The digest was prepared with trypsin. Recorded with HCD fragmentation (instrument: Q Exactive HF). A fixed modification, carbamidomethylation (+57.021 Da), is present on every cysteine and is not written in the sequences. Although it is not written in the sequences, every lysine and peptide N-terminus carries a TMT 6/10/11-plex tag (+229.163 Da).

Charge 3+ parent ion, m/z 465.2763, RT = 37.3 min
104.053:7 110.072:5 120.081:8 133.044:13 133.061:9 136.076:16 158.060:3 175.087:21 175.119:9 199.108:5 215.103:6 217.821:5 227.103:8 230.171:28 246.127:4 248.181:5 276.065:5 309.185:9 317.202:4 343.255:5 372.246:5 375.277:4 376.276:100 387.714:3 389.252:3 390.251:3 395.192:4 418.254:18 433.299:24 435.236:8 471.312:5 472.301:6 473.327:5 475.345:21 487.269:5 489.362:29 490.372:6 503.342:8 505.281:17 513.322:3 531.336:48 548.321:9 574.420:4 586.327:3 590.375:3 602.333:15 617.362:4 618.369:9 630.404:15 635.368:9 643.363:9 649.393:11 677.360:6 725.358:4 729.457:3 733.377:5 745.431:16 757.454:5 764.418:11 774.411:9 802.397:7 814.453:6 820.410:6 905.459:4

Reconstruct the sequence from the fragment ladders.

The precursor at m/z 465.2763, charge 3+, has a neutral mass of 1392.807 Da.

y ladder as read from the C-terminus, with water plus a proton (19.018) as the base:
y1 376.276: +357.258 = K(+229.16)
y2 489.362: +113.086 = L/I
y3 649.393: +160.031 = C(+57.02)
y4 764.418: +115.025 = D
End of the y ladder to MH+: 629.40 = an open gap

Take a proton (1.007) as the start and read the b series from the N-terminus:
b1 317.202: +316.195 = S with the terminal +229.16
b2 418.254: +101.052 = T
b3 531.336: +113.082 = L/I
b4 630.404: +99.068 = V
b5 745.431: +115.027 = D
b6 905.459: +160.028 = C(+57.02)
From the last b ion up to MH+ less water: 470.34 = maybe K(+229.16) + L/I; order not shown

Peptide matched to the spectrum: STIVDCLK, computed mass 1392.805 Da. The masses do not tell L from I, so that choice is not read from the ladders.

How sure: 99%
Matched peaks: immonium C(cam) (133.044) | whole tag (230.171) | b1 (317.202) | y1 (376.276) | a2 (390.251) | b2 (418.254) | y2 (489.362) | a3 (503.342) | b3-H2O (513.322) | b3 (531.336) | b4 (630.404) | y3 (649.393) | b5 (745.431) | y4 (764.418) | b6 (905.459)
Apparently also in the isolation window: SSTLPELPYR, charge 3, m/z 464.60; its peaks: y1 (175.119) | y3 (435.236) | b3 (505.281) | y4 (548.321) | b4 (618.369) | y5 (677.360) | y6 (774.411)